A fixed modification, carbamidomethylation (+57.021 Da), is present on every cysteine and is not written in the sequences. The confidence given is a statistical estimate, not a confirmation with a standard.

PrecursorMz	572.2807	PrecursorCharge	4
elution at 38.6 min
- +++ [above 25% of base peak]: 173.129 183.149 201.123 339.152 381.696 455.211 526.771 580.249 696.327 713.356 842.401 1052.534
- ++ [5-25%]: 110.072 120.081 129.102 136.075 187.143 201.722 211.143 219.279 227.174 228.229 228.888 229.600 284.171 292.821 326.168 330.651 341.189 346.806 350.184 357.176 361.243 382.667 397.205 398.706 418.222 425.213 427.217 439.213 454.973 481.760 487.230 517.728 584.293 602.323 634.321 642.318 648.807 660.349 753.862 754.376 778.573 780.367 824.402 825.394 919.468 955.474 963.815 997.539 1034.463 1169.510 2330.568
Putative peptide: LSPSHGSNPIEDPLEAETQHK
Posterior probability: 99%
Formula: C97H152N28O36 | Calculated mass: 2285.0924 Da | Error: +0.6 ppm | Matched intensity: 59% | Bond coverage: 11 of 20 | Source protein: Bromodomain-containing protein 8 (BRD8, Q9H0E9) | Organism: Homo sapiens | Observed mass: 2285.094 Da
Explained peaks:
m/z 284.171: y2
m/z 642.318: y5
m/z 713.356: y6
m/z 357.176: y6^2
m/z 842.401: y7
m/z 955.474: y8
m/z 1052.534: y9
m/z 526.771: y9^2
m/z 584.293: y10^2
m/z 648.807: y11^2
m/z 753.862: y13^2
m/z 201.123: b2
m/z 780.367: b8
m/z 439.213: b9^2
m/z 129.102: y1-H2O
m/z 696.327: y6-NH3
m/z 824.402: y7-H2O
m/z 173.129: a2
m/z 183.149: internal PI-CO
m/z 211.143: internal PI
m/z 326.168: internal DPL
m/z 455.211: internal PIED
m/z 580.249: internal PSHGSN
m/z 110.072: imm H

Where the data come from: The sample was sourced from Homo sapiens. How were the ions fragmented? By HCD.